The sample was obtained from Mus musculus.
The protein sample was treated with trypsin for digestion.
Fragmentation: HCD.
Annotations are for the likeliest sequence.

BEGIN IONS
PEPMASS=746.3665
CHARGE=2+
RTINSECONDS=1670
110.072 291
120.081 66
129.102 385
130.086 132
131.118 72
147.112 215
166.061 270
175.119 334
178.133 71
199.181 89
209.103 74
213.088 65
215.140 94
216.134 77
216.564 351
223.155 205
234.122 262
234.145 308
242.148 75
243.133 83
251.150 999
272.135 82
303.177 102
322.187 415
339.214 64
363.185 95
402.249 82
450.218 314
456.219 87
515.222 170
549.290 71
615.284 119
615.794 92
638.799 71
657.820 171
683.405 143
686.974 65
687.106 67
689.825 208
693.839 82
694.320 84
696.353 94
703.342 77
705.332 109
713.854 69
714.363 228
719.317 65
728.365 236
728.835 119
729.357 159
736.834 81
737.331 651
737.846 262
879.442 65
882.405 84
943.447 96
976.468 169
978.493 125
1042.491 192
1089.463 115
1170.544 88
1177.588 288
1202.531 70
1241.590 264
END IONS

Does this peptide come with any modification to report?
Yes (oxidation on M5).

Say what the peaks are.
y1 = 147.112, y2 = 234.145, y3 = 363.185, y4 = 450.218, y5 = 549.290, y6 = 696.353, y9 = 1042.491, y10 = 1170.544, y11 = 1241.590, y12++ = 689.825, b2 = 251.150, b3 = 322.187, b8 = 943.447, y1-H2O = 129.102, y1-NH3 = 130.086, y2-H2O = 216.134, y9-CH4SO = 978.493, y11-CH4SO = 1177.588, y12-CH4SO++ = 657.820, b8-CH4SO = 879.442, a2 = 223.155, prec-CH4SO++ = 714.363, prec-NH3++ = 737.846, internal-HA = 209.103, imm(H) = 110.072, imm(F) = 120.081

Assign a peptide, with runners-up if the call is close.
LHAQM[+15.9949]QAFVSESK
Probability correct: 99%